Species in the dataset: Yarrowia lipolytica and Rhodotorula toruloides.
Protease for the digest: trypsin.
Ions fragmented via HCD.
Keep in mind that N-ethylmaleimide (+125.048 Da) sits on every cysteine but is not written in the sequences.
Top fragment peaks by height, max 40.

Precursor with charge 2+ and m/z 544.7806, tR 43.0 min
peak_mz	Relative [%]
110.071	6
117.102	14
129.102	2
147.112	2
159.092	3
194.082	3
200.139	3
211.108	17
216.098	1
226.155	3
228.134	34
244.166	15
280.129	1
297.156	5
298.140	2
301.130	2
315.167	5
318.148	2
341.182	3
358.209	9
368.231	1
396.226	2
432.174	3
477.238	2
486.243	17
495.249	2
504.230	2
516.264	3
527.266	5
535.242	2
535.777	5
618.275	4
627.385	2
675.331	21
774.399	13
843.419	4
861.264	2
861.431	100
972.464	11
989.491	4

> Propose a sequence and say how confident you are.
  VQSVMWNPK (99%)

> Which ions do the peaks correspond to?
147.11: y(1)
244.17: y(2)
358.21: y(3)
675.33: y(5)
774.40: y(6)
861.43: y(7)
989.49: y(8)
495.25: y(8) 2+
228.13: b(2)
315.17: b(3)
129.10: y(1)-H2O
226.16: y(2)-H2O
341.18: y(3)-NH3
843.42: y(7)-H2O
972.46: y(8)-NH3
486.24: y(8)-H2O 2+
211.11: b(2)-NH3
297.16: b(3)-H2O
298.14: b(3)-NH3
396.23: b(4)-H2O
527.27: b(5)-H2O
200.14: a(2)
535.78: parent-H2O 2+
216.10: int QS
301.13: int WN
318.15: int SVM
432.17: int MWN
504.23: int SVMW
159.09: imm. W

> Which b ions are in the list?
b2 and b3.